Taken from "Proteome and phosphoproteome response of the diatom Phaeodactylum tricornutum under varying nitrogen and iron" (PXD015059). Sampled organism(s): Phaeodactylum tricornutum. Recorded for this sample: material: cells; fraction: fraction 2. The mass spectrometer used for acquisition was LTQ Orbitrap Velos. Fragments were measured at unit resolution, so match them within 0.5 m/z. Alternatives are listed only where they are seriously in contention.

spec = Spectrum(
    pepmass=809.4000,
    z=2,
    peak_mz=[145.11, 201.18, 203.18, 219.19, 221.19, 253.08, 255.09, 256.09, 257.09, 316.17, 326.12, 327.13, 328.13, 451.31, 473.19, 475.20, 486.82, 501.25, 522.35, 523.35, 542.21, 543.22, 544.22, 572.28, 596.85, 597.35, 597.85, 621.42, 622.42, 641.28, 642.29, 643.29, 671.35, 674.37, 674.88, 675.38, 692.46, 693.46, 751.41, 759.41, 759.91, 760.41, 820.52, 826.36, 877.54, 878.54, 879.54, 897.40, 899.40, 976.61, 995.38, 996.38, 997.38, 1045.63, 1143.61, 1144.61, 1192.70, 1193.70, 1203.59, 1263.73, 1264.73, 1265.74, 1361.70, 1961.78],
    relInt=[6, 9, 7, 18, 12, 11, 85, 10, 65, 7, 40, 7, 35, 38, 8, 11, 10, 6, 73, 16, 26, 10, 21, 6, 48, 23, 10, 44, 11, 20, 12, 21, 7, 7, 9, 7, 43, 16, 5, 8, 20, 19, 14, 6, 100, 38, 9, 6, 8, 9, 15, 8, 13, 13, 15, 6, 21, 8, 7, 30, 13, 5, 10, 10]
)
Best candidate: (itraq8)-GLS(ph)S(ph)WTAK(itraq8)
Certainty: uncertain
Alternatives: (itraq8)-GLS(ph)SWT(ph)AK(itraq8) (uncertain)
Neutral mass: 1616.785 Da
Identified fragments, assuming the first: y2+ 522.35; y1+ 451.31; b3-H3PO4+ 544.22; p-H3PO4++ 760.41; y2+ iso1 523.35; b5+ 995.38; y6+ 1143.61; y6-H3PO4+ 1045.63; b2+ 475.20; y5+ 976.61; b5+ iso1 996.38; b5-H3PO4+ 897.40; y6+ iso1 1144.61; y6++ 572.28